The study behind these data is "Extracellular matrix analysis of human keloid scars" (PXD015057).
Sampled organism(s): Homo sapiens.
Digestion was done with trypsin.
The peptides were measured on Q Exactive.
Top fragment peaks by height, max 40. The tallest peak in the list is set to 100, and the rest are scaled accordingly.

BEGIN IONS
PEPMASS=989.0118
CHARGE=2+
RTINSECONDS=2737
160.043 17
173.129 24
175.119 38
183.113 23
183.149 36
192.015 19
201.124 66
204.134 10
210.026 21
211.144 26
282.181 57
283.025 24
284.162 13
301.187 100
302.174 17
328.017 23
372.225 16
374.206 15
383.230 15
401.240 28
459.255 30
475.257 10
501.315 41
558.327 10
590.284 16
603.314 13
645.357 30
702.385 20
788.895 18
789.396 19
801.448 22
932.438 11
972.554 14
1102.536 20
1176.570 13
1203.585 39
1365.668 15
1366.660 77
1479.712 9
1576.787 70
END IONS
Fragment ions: y2 +GK = 204.134, y3 +P = 301.187, y4 +A = 372.225, y5 +S = 459.255, y6 +V = 558.327, y7 +S = 645.357, y9 +GV = 801.448, y12 +DGE = 1102.536, y13 +T = 1203.585, y14 +Y = 1366.660, y16 +PI = 1576.787, y16++ = 788.895, b2 +VT = 201.124, b4 +VT = 401.240, b11 = 1176.570, y3-NH3 = 284.162, b2-H2O = 183.113, b3-H2O = 282.181, b4-H2O = 383.230, a2 = 173.129, int. PI-CO = 183.149, int. PI = 211.144, int. TVT = 302.174, int. PIY = 374.206, int. TPIY = 475.257, int. PIYTD = 590.284, y16++ M+1 = 789.396
Possible peptides:
- VTVTPIYTDGEGVSVSAPGK	99%
Monoisotopic mass: 1976.0102 Da
Intensity explained: 75%
Bonds covered: 12 of 19
From protein: Collagen alpha-1(XIV) chain (COL14A1, Q05707)